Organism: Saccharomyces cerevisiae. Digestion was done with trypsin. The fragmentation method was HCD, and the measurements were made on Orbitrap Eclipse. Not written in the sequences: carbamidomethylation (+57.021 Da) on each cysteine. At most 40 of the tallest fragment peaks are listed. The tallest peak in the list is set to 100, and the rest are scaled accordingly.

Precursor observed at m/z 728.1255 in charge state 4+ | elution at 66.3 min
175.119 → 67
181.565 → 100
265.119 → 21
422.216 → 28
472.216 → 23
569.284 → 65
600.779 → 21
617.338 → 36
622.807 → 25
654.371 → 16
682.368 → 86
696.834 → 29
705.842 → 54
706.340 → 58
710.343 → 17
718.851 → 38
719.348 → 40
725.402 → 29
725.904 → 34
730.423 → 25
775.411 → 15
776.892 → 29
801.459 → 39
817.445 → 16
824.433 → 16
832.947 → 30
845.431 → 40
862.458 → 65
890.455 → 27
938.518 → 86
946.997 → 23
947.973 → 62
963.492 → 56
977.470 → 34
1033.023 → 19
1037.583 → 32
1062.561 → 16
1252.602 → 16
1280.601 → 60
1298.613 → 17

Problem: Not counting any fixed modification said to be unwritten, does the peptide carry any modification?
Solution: Yes. Mods: acetylation on K8.

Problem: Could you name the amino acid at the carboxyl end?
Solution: Residue: arginine (R).

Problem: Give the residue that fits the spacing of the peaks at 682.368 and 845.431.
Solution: The peaks are 163.063 apart, matching tyrosine (Y) with residue mass 163.063.

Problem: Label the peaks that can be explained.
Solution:
175.12,y1
422.22,b4
569.28,b5
617.34,y5
654.37,a6
682.37,b6
725.40,y13++
725.90,y13++ 13C
730.42,y6
801.46,y7
824.43,y15-NH3++
832.95,y15++
845.43,b7
890.46,y16++
938.52,y8
947.97,y17++
977.47,b17-H2O++
1033.02,y18++
1037.58,y9

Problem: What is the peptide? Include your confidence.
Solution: HGNLFLYK[+42.0106]DDSQNANLVHAISLQNR (confident)

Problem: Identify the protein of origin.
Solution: Nucleus-vacuole junction protein 2 (NVJ2, Q06833), residues 138 to 162.